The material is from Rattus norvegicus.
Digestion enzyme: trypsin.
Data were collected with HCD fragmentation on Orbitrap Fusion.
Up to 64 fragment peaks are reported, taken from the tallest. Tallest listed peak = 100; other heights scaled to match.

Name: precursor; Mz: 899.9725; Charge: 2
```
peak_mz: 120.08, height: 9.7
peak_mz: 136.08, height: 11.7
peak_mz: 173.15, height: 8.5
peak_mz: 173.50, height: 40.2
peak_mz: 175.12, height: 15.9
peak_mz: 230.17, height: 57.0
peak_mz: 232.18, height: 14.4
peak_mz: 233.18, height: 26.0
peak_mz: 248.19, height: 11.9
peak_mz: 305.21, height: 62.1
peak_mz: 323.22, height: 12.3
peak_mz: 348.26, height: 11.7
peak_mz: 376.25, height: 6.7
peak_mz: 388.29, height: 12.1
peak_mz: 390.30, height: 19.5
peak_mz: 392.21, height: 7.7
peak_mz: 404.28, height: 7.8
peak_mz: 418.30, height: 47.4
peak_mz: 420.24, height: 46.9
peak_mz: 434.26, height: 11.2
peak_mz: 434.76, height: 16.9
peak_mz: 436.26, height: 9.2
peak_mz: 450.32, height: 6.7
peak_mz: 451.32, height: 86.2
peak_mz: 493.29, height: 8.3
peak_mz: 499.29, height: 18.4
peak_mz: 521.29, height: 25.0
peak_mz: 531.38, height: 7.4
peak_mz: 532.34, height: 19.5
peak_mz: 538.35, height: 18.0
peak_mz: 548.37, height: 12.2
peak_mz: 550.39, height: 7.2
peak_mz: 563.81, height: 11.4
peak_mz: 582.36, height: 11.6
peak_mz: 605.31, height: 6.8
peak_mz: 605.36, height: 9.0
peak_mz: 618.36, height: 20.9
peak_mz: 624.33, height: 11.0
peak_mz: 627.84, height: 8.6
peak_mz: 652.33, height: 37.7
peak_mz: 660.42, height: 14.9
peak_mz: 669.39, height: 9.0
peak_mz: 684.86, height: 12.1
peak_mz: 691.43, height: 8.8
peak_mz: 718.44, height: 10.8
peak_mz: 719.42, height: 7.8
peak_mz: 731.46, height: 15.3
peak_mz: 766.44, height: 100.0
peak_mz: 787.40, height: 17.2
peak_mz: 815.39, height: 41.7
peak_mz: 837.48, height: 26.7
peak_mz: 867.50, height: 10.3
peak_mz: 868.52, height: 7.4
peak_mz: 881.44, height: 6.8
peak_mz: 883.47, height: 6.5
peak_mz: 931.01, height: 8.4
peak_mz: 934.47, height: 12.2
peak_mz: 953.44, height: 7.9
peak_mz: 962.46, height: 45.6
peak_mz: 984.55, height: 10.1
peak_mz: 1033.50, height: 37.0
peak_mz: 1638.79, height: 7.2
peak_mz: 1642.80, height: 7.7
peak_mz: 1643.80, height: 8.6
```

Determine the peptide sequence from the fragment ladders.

The precursor is at m/z 899.9725, its charge is 2+, and its neutral mass is 1797.930 Da.

y series | from C-terminus | start H2O + H+ (19.018):
y1 451.32: +432.30 = K(+304.21)
y2 582.36: +131.04 = M
y3 669.39: +87.03 = S
y4 766.44: +97.05 = P
y5 837.48: +71.04 = A
y6 984.55: +147.07 = F
How far from the last y ion to MH+? 814.39 = unidentified residues

b ladder, starting at 1.007 for a proton, read from the N-terminus:
b1 420.24: +419.23 = D with the terminal +304.21
b2 521.29: +101.05 = T
b3 652.33: +131.04 = M
b4 815.39: +163.06 = Y
b5 962.46: +147.07 = F
b6 1033.50: +71.04 = A

The spectrum is assigned to [+304.2071]-DTMYFAPSMK[+304.2071], calculated mass 1797.929 Da.

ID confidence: high
Peak labels: 120.08 F immonium, 136.08 Y immonium, 305.21 cleaved tag, 420.24 b1, 451.32 y1, 493.29 a2, 521.29 b2, 582.36 y2, 624.33 a3, 652.33 b3, 669.39 y3, 766.44 y4, 787.40 a4, 815.39 b4, 837.48 y5, 934.47 a5, 962.46 b5, 984.55 y6, 1033.50 b6